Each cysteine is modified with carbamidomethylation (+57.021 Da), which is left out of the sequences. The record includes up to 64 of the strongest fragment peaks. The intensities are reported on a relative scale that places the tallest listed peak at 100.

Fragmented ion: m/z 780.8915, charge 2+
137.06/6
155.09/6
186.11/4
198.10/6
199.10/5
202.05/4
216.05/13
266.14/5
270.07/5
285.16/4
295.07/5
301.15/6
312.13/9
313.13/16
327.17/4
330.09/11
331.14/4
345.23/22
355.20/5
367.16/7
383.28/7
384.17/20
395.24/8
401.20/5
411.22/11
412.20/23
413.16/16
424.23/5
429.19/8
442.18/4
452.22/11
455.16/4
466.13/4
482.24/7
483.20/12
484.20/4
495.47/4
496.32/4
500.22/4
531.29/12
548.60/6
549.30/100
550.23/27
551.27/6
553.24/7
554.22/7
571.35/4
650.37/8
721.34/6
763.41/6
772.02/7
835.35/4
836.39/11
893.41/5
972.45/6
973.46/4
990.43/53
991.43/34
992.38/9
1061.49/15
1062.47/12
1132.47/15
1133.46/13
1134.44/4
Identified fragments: y1+ +K(+8.01) at 155.09, y3+ +AE at 355.20, y4+ +P at 452.22, y5+ +P at 549.30, y7+ +AT at 721.34, y8+ +D at 836.39, y10+ +PG at 990.43, y11+ +A at 1061.49, y12+ +A at 1132.47, b2+ +QS at 216.05, b3+ +N at 330.09, b4+ +V at 429.19, b5+ +A at 500.22, b6+ +A at 571.35, y1-H2O+ at 137.06, y2-H2O+ at 266.14, y10-H2O+ at 972.45, b2-H2O+ at 198.10, b3-H2O+ at 312.13, b3-NH3+ at 313.13, b4-H2O+ at 411.22, b4-NH3+ at 412.20, b5-H2O+ at 482.24, b5-NH3+ at 483.20, b6-H2O+ at 553.24, b6-NH3+ at 554.22, a4+ at 401.20, y5-H2O+ or y11++ at 531.29, y6+ or b7-H2O+ at 650.37, parent-H2O++ at 772.02, b5-NH3+ M+1 at 484.20, y5+ M+1 at 550.23, y10+ M+1 at 991.43, y11+ M+1 at 1062.47, y12+ M+1 at 1133.46
Potential peptides:
* QSNVAAPGDATPPAEK(+8.01) (confidence 99%)
Modified residues: a heavy SILAC label on K16
Theoretical neutral mass: 1559.7671 Da
Matched intensity: 72%
Protein: Serine/threonine-protein phosphatase 1 regulatory subunit 10 (PPP1R10, Q96QC0)

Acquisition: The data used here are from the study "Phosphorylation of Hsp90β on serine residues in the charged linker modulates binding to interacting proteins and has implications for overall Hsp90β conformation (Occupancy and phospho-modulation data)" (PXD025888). The sample analysed here came from Homo sapiens. Recorded on Orbitrap Fusion. MS2 resolution: low (0.5 m/z tolerance).